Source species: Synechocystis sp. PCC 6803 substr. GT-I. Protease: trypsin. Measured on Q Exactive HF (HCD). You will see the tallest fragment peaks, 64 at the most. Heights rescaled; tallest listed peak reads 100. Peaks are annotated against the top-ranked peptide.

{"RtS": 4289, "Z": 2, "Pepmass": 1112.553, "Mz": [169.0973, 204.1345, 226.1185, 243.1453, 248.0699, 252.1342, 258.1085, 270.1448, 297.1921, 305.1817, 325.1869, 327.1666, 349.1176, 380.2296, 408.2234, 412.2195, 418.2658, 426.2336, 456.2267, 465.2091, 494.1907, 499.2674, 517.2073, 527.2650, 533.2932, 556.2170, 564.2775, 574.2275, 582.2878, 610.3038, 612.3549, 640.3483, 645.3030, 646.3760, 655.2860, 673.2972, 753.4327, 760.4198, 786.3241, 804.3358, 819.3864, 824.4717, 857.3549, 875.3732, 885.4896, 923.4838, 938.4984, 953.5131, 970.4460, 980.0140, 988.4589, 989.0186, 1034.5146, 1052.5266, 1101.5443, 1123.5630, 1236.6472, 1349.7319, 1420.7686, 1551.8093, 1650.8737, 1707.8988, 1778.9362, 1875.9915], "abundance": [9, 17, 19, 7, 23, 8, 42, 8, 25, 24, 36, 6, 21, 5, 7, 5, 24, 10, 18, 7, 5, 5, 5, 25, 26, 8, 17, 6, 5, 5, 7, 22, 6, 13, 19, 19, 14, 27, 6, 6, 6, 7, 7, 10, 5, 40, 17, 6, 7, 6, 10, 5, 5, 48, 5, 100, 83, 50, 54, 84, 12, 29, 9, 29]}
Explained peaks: 1123.5630 (y10), 1551.8093 (y14), 1236.6472 (y11), 1420.7686 (y13), 1349.7319 (y12), 1052.5266 (y9), 923.4838 (y8), 325.1869 (int PAGV), 1707.8988 (y16), 1875.9915 (y18), 760.4198 (y7), 533.2932 (y5), 527.2650 (int PAGVMA), 305.1817 (y3), 418.2658 (y4), 248.0699 (b2), 349.1176 (b3), 673.2972 (b7), 226.1185 (int PAG), 655.2860 (b7-H2O), 456.2267 (int PAGVM), 938.4984 (y18(2+)), 204.1345 (y2), 646.3760 (y6), 1650.8737 (y15), 988.4589 (b10), 875.3732 (b9), 1778.9362 (y17), 169.0973 (int PA), 270.1448 (int TPA), 252.1342 (int TPA-H2O), 556.2170 (b6-H2O), 970.4460 (b10-H2O), 645.3030 (a7), 804.3358 (b8), 327.1666 (int TPAG), 574.2275 (b6), 786.3241 (b8-H2O), 980.0140 (y19-H2O(2+)), 1034.5146 (y9-H2O), 517.2073 (b5), 1101.5443 (b11), 989.0186 (y19(2+))
Possible peptides:
* SC[Carbamidomethyl]TPAGVMALLAEYNLDLTGK | 0.99
Elemental formula: C96H158N24O32S2
Calculated mass: 2223.0915 Da
Intensity explained: 82%
Bonds covered: 18 of 20
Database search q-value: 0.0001
From protein: Bifunctional protein FolD (folD, Q55626)
Residues: 145-165
Taxon: Synechocystis sp.
Measured neutral mass: 2223.091 Da